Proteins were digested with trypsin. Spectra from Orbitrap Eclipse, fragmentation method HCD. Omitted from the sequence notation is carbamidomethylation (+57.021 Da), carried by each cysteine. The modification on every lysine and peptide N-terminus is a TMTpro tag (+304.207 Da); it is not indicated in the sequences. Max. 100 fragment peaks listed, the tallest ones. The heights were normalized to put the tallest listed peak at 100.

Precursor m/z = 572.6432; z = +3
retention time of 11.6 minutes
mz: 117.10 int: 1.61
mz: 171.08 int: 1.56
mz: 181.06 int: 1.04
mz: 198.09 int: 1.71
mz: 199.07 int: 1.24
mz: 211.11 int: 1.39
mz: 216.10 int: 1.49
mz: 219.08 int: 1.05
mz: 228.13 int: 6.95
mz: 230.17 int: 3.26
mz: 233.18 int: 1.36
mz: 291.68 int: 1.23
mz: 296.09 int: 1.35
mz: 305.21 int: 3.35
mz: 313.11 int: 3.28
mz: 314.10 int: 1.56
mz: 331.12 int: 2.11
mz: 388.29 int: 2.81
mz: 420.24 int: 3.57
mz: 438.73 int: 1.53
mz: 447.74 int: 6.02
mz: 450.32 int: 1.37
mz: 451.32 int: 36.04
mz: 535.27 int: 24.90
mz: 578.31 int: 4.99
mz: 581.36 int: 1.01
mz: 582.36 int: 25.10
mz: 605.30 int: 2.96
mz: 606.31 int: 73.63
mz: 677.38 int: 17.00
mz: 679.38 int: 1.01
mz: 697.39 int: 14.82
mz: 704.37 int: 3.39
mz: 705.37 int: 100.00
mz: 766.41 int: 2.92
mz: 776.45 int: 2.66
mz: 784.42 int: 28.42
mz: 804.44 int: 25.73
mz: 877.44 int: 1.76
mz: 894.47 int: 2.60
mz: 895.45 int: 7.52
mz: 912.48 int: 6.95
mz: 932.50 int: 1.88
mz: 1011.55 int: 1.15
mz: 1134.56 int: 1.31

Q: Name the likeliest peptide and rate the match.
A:
1) DDAVVQSDMK [confident, 99%]

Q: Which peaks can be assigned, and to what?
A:
mz,ion
198.09,int(QS-H2O)
216.10,int(QS)
228.13,int(VQ)
291.68,y2^2
305.21,whole tag
313.11,int(QSD-H2O)
331.12,int(QSD)
420.24,b1
447.74,y5-H2O^2
451.32,y1
535.27,b2
578.31,a3
582.36,y2
606.31,b3
677.38,a4
679.38,y3-H2O
697.39,y3
705.37,b4
766.41,y4-H2O
776.45,a5
784.42,y4
804.44,b5
894.47,y5-H2O
895.45,y5-NH3
912.48,y5
932.50,b6
1011.55,y6
1134.56,b8

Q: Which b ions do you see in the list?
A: b1, b2, b3, b4, b5, b6 and b8.

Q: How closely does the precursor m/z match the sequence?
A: Using the theoretical m/z of 572.6425, one obtains an error of +1.2 ppm.